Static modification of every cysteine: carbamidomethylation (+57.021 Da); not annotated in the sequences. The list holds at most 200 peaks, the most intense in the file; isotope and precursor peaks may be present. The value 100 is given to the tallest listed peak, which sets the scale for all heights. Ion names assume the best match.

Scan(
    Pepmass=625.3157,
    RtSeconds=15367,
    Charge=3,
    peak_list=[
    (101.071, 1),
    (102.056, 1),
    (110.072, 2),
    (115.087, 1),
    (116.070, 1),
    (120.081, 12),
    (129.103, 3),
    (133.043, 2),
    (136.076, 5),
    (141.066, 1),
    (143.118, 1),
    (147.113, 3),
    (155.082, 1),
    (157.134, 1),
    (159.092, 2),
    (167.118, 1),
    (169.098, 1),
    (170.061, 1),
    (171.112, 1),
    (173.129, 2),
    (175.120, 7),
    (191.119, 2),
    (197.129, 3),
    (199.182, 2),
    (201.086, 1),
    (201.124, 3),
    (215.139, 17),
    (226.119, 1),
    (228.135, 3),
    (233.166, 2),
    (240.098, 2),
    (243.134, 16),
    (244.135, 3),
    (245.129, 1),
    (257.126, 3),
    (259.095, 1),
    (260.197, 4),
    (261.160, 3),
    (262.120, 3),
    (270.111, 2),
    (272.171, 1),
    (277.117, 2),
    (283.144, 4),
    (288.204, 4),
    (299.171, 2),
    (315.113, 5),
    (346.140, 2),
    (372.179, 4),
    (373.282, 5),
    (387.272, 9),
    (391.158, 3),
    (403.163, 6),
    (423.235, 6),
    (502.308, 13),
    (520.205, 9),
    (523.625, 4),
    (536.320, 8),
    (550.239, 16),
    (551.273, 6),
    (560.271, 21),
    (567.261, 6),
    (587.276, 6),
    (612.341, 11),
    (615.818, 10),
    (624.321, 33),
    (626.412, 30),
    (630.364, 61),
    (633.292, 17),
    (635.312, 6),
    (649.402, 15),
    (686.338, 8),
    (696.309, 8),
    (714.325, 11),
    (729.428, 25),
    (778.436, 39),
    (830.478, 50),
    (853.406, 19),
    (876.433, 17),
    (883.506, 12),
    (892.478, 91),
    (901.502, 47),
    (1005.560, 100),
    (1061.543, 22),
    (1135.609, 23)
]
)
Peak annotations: y1+ +R (175.12) | y2+ +L (288.20) | y3+ +V (387.27) | y4+ +D (502.31) | y5+ +Q (630.36) | y6+ +V (729.43) | y7+ +T (830.48) | y8+ +A (901.50) | y9+ +C (1061.54) | b2+ +QQ (257.13) | b4+ +YF (567.26) | b5+ +F (714.33) | y5-H2O+ (612.34) | y8-H2O+ (883.51) | b2-NH3+ (240.10) | b3-NH3+ (403.16) | b4-NH3+ (550.24) | b5-H2O+ (696.31) | a1+ (101.07) | immonium F (120.08) | immonium C(cam) (133.04) | immonium Y (136.08)
Candidate peptides:
#1 QQYFFVCATVQDVLR: 0.99
Mods: only the fixed ones | Error: +3.2 ppm | Intensity explained: 36% | Protein: Alpha-1,4 glucan phosphorylase (BN1205_094750, A0A125YFU7) | Residues: 344-358
Likely also present: LEINFEELLK (2+, m/z 624.35): y1+ (147.11) | b2+ (243.13) | y2+ (260.20) | y3+ (373.28) | y6+ (778.44) | y7+ (892.48) | y8+ (1005.56)

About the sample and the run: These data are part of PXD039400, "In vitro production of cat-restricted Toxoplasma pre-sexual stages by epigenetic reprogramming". The study's record names Homo sapiens and Toxoplasma gondii RH. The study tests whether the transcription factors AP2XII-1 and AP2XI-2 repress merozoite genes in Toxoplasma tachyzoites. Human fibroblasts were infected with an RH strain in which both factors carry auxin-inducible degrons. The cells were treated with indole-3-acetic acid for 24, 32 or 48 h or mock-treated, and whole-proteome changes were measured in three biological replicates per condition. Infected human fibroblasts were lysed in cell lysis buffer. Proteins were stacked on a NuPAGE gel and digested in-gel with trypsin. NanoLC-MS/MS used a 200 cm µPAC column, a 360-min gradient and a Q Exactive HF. Sample conditions: strain: RH AP2XII-1 mAID / AP2XI-2 mAID; material: infected human foreskin fibroblast cells; genotype: AP2XII-1 and AP2XI-2 conditional double knockdown (auxin-inducible degron); treatment: indole-3-acetic acid (AP2 depletion); time: 48 h; medium: DMEM with 10% fetal bovine serum. Cleavage enzyme: trypsin. Instrument for these spectra: Q Exactive HF.